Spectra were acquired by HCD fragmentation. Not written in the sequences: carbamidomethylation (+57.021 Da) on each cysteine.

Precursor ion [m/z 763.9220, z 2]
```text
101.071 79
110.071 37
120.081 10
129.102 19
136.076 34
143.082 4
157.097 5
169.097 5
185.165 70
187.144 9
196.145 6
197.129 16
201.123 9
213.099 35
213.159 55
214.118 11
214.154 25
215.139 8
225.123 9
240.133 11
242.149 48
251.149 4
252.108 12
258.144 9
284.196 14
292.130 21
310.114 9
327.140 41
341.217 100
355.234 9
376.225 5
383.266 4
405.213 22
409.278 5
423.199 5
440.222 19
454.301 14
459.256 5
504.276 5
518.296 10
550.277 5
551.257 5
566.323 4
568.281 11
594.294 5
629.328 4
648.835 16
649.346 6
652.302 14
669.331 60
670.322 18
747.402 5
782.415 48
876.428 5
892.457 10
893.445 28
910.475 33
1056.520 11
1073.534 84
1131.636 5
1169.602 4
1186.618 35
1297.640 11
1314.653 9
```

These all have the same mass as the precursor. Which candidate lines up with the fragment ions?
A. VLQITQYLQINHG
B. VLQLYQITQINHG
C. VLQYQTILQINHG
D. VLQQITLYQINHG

Candidate B: VLQLYQITQINHG.

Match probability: 99%
Annotated peaks: {"b3": 341.217, "y9": 1073.534, "immonium Q": 101.071, "a2": 185.165, "y6": 669.331, "b2": 213.159, "LQ internal": 242.149, "y7": 782.415, "y3": 327.140, "immonium H": 110.071, "y10": 1186.618, "y2": 213.099, "immonium Y": 136.076, "y8": 910.475, "y8-NH3": 893.445, "LQ-CO internal": 214.154, "QLY internal": 405.213, "YQ internal": 292.130, "y4": 440.222, "IT-H2O internal": 197.129, "y11-H2O²⁺": 648.835, "b4": 454.301, "y6-NH3": 652.302, "NH internal": 252.108, "y5": 568.281, "y11-NH3": 1297.640, "y8-H2O": 892.457, "LQLY internal": 518.296, "IT-CO internal": 187.144, "LQL internal": 355.234, "y3-NH3": 310.114, "IT internal": 215.139, "y5-NH3": 551.257, "y4-NH3": 423.199, "y10-NH3": 1169.602}